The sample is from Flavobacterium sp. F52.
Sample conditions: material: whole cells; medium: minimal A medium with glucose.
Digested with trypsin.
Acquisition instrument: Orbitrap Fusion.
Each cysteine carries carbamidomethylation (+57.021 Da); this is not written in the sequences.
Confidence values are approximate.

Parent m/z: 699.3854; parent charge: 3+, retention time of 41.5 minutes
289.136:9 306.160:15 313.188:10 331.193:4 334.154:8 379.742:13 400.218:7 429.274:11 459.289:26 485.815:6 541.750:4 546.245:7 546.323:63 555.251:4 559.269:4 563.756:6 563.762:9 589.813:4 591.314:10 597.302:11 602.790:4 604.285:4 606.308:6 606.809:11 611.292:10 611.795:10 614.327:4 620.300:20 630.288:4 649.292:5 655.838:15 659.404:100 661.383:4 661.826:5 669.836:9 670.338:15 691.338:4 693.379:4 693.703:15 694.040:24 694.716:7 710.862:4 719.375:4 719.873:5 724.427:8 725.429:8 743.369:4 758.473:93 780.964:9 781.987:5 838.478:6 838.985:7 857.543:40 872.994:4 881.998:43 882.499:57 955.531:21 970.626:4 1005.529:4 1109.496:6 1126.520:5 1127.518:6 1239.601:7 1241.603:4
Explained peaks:
y4	459.289
y5 +S	546.323
y6 +I	659.404
y7 +V	758.473
y7(2+)	379.742
y8 +V	857.543
y8(2+)	429.274
y9 +L	970.626
y9(2+)	485.815
y13(2+)	724.427
y14(2+) +L	780.964
y15(2+) +D	838.478
y16(2+) +S	881.998
y17(2+) +F	955.531
b2 +WF	334.154
b5 +SDL	649.292
b9	1126.520
b9(2+)	563.762
b10 +L	1239.601
b10(2+)	620.300
b11(2+) +V	669.836
b12(2+) +V	719.375
y16-H2O(2+)	872.994
b9-NH3	1109.496
b9-NH3(2+)	555.251
b10-H2O(2+)	611.292
b10-NH3(2+)	611.795
b12-NH3(2+)	710.862
a2	306.160
prec-H2O(3+)	693.379
prec-NH3(3+)	693.703
int PSK	313.188
int SPSK	400.218
prec-NH3(3+) 13C	694.040
b12(2+) 13C	719.873
y15(2+) 13C	838.985
y16(2+) 13C	882.499
b9 13C	1127.518
Ranked matches:
1. WFSDLKDFSLVVISPSKK: 99%
Modifications: none; Elemental formula: C100H154N22O27; Calculated monoisotopic mass: 2095.1354 Da; Mass error: -0.5 ppm; Explained intensity: 81%; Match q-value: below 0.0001; Order not fixed by the main ion series: K6-S9, P15-K18